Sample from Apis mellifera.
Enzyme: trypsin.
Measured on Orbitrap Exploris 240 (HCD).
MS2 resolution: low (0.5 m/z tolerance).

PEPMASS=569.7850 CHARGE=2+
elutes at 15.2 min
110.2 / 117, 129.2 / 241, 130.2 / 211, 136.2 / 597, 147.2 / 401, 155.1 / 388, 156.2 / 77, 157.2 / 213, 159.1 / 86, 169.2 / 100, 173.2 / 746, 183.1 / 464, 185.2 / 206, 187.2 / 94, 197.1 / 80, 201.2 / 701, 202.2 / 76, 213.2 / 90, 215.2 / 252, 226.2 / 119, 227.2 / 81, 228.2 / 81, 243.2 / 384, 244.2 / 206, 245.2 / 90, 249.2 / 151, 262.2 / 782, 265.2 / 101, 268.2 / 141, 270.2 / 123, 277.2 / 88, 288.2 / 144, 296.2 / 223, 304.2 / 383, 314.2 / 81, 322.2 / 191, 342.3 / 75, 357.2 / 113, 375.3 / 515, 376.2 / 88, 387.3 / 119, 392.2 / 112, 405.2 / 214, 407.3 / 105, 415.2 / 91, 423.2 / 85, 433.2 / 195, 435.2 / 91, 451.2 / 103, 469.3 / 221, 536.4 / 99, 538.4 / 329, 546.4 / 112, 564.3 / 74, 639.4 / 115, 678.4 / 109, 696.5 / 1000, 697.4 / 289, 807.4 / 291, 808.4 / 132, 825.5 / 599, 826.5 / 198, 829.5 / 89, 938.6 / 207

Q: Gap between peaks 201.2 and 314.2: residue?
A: Subtraction gives 113.0, which matches the residue mass of leucine or isoleucine (L/I) (113.1).

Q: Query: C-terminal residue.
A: K = lysine.

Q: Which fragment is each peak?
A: y1 +K 147.2, y2 +D 262.2, y3 +I 375.3, y4 +Y 538.4, y5 +T 639.4, y6 +G 696.5, y7 +E 825.5, y8 +L 938.6, b2 +EA 201.2, b3 +L 314.2, y1-H2O 129.2, y6-H2O 678.4, y7-H2O 807.4, b2-H2O 183.1, b3-H2O 296.2, a2 173.2, a4 415.2, immonium Y 136.2, y3 isotope 376.2, y6 isotope 697.4, y7 isotope 826.5

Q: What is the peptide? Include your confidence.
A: EALEGTYIDK
Conf.: very high, 99%

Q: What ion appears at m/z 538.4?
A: m/z 538.4 is labelled y4, which refers to the last 4 residues (YIDK), charge 1+.

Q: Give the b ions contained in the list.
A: b2 and b3.

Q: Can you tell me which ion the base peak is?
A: m/z 696.5 is labelled y6, which refers to the last 6 residues (GTYIDK), charge 1+.